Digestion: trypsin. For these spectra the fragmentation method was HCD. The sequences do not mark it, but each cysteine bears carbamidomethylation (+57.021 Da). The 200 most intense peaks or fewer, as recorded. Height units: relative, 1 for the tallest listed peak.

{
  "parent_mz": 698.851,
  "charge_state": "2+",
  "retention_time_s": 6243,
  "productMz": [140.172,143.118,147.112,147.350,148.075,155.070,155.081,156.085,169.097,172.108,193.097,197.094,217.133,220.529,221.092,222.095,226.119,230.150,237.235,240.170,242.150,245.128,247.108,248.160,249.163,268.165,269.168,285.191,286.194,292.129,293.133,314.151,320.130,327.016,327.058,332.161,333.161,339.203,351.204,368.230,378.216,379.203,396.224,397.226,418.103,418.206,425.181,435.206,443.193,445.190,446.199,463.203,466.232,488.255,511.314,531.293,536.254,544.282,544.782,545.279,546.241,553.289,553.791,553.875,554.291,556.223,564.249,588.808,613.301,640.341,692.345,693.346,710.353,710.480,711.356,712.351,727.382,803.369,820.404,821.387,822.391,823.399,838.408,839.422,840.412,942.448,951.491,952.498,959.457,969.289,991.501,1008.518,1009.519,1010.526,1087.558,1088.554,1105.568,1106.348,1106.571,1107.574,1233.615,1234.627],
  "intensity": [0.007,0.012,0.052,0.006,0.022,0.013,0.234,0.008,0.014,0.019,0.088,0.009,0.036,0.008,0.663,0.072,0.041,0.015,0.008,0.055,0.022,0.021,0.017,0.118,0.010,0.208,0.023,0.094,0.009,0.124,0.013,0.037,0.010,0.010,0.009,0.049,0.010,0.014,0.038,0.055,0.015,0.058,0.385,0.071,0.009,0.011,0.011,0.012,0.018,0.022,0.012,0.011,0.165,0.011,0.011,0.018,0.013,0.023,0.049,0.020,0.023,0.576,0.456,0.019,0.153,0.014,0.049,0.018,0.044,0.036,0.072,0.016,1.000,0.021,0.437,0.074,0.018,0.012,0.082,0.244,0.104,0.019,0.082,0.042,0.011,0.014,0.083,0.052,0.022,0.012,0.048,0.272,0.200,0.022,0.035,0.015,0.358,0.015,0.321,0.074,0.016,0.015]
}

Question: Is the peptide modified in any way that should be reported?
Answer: None.

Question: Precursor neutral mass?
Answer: Subtract 1.00728 from the m/z and multiply the result by 2: 1395.687 Da.

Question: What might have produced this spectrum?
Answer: YGAPGLQPFSMTK
Confidence in the match: 99%

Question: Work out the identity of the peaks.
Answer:
- 147.11: y1+ +K
- 248.16: y2+ +T
- 379.20: y3+ +M
- 466.23: y4+ +S
- 613.30: y5+ +F
- 710.35: y6+ +P
- 838.41: y7+ +Q
- 951.49: y8+ +L
- 1008.52: y9+ +G
- 1105.57: y10+ +P
- 553.29: y10++
- 588.81: y11++ +A
- 221.09: b2+ +YG
- 292.13: b3+ +A
- 446.20: b5+ +PG
- 230.15: y2-H2O+
- 692.35: y6-H2O+
- 820.40: y7-H2O+
- 821.39: y7-NH3+
- 1087.56: y10-H2O+
- 544.28: y10-H2O++
- 193.10: a2+
- 418.21: a5+
- 155.08: internal PG
- 169.10: internal AP
- 217.13: internal PF-CO
- 226.12: internal QP
- 242.15: internal LQ
- 245.13: internal PF
- 268.17: internal PGL
- 314.15: internal PFS-H2O
- 320.13: internal SMT
- 332.16: internal PFS
- 339.20: internal LQP
- 396.22: internal PGLQ
- 463.20: internal PFSM
- 564.25: internal PFSMT
- 640.34: internal PGLQPF
- 156.09: internal PG 13C
- 222.10: b2+ 13C
- 249.16: y2+ 13C
- 269.17: internal PGL 13C
- 293.13: b3+ 13C
- 333.16: internal PFS 13C
- 397.23: internal PGLQ 13C
- 553.79: y10++ 13C
- 554.29: y10++ 13C2
- 693.35: y6-H2O+ 13C
- 711.36: y6+ 13C
- 822.39: y7-NH3+ 13C
- 823.40: y7-NH3+ 13C2
- 952.50: y8+ 13C
- 1009.52: y9+ 13C
- 1010.53: y9+ 13C2
- 1088.55: y10-H2O+ 13C
- 1106.57: y10+ 13C
- 1107.57: y10+ 13C2

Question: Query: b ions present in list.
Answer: b2, b3 and b5.

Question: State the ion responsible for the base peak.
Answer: The signal at m/z 710.353 is annotated y6+: the last 6 residues (PFSMTK), charge 1+.

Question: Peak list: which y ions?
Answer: y1, y2, y3, y4, y5, y6, y7, y8, y9, y10 and y11.

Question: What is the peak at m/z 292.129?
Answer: m/z 292.129 represents b3+, namely the first 3 residues (YGA), charge 1+.